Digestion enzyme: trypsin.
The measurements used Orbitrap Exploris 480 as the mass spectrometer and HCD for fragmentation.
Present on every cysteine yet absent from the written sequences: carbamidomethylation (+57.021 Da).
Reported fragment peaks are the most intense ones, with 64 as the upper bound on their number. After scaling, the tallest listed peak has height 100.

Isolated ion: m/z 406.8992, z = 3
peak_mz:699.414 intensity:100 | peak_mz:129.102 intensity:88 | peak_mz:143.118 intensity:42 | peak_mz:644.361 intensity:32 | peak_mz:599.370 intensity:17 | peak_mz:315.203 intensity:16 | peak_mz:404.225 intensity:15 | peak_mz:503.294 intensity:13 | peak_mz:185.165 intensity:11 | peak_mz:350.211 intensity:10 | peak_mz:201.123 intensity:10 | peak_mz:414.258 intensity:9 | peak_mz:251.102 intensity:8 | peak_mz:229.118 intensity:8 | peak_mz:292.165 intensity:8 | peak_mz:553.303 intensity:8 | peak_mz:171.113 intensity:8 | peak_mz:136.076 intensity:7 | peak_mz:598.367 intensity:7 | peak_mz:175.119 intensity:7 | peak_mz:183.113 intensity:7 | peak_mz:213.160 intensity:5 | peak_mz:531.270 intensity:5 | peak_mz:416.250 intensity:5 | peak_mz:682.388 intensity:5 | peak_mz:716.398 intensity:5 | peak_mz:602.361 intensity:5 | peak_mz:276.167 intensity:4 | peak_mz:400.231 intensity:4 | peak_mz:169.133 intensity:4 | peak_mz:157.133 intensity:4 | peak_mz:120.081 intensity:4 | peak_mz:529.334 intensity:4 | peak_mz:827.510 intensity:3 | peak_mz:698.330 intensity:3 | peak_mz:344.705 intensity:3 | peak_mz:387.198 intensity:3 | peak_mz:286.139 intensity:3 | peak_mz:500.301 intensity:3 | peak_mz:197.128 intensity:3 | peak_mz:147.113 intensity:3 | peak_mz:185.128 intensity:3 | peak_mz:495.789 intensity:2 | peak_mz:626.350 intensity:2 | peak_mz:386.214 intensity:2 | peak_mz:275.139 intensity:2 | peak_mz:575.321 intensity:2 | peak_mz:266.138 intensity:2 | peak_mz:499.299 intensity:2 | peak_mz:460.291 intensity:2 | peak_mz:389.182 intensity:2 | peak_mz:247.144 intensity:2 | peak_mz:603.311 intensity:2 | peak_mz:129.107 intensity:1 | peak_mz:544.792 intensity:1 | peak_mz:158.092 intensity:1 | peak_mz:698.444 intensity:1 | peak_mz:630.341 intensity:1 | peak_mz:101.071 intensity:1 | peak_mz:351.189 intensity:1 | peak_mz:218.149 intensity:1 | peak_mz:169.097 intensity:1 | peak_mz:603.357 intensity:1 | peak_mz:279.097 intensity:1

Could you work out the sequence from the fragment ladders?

Since the precursor at m/z 406.8992 has charge 3+, its neutral mass is 1217.676 Da.

y series (read from the C-terminus; start 19.018, water plus a proton):
y1 175.119: +156.101 = R
y2 276.167: +101.048 = T
y3 404.225: +128.058 = Q
y4 503.294: +99.069 = V
y5 602.361: +99.067 = V
y6 699.414: +97.053 = P
y7 827.510: +128.096 = K
Going from the last y ion to the whole peptide (MH+): 391.17 = an unassigned stretch

b ladder from the N-terminus, baseline proton = 1.007:
b2 229.118: +228.111 = maybe D + L/I, or E + V, or M + P; order not shown
b ion 716.398: +487.280 = an unassigned stretch

The complement of y 827.510 lies 163.06 from b 229.118: Y

Sequence with mass gaps: [228.111 Da]YKPVVQTR.

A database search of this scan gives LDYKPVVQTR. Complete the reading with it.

228.111 Da is LD, whose residues add up to 228.111.
Whole peptide: calculated 1217.677 Da, measured 1217.676.

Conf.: almost certain, 99%
Ions assigned: y1 at 175.119, y2 at 276.167, y3 at 404.225, y4 at 503.294, y5 at 602.361, y6 at 699.414, y6(2+) at 350.211, y7 at 827.510, y7(2+) at 414.258, y8(2+) at 495.789, y9(2+) at 553.303, b2 at 229.118, b6 at 716.398, y1-17 at 158.092, y3-18 at 386.214, y3-17 at 387.198, y6-17 at 682.388, y9-17(2+) at 544.792, a2 at 201.123, int PV-28 at 169.133, int PV at 197.128, int DY-28 at 251.102, int DY at 279.097, int YK at 292.165, Imm-Q at 101.071, Imm-Y at 136.076